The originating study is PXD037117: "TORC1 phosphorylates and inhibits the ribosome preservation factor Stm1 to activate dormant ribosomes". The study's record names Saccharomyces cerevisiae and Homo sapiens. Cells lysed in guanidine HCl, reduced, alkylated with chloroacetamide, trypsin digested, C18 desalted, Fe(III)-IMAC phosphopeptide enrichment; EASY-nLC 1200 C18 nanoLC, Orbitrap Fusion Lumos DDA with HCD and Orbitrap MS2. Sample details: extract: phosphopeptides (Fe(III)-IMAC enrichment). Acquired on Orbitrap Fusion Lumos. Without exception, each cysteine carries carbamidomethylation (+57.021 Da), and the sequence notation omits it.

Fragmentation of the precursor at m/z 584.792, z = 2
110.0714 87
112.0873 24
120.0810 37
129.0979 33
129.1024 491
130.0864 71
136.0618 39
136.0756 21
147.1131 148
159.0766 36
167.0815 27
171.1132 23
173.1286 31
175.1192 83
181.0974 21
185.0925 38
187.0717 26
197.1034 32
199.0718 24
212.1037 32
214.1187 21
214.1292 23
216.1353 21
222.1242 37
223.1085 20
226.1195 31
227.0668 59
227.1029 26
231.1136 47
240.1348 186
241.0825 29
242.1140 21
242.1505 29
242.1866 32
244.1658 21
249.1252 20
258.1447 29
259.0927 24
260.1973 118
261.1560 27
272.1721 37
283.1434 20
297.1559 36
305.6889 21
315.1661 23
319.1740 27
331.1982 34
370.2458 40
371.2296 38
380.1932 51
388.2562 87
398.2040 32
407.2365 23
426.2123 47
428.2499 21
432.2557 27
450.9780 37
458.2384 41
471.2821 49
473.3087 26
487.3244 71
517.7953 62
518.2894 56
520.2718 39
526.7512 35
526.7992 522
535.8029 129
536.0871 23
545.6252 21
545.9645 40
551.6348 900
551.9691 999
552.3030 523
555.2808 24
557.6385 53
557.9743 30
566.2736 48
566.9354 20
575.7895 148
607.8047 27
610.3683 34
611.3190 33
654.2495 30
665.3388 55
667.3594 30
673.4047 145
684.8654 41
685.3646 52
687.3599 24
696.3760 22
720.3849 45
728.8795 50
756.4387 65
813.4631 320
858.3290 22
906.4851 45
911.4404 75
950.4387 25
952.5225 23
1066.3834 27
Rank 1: EKGT(+79.97)WVQLK (confidence 99%)
Mods: phosphorylation on T4 | Formula: C50H82N13O17P | Calculated mass: 1167.5689 Da | Matched intensity: 31% | Neutral mass: 1167.569 Da | Stretches of unproven order: none
Marked peaks: 147.11 -> y1; 260.20 -> y2; 388.26 -> y3; 487.32 -> y4; 244.17 -> y4++; 673.40 -> y5; 911.44 -> y7; 520.27 -> y8++; 258.14 -> b2; 315.17 -> b3; 129.10 -> y1-H2O; 130.09 -> y1-NH3; 242.19 -> y2-H2O; 370.25 -> y3-H2O; 371.23 -> y3-NH3; 756.44 -> y6-H3PO4; 813.46 -> y7-H3PO4; 407.24 -> y7-H3PO4++; 471.28 -> y8-H3PO4++; 240.13 -> b2-H2O; 297.16 -> b3-H2O; 398.20 -> b4-H3PO4; 535.80 -> parent-H3PO4++; 575.79 -> parent-H2O++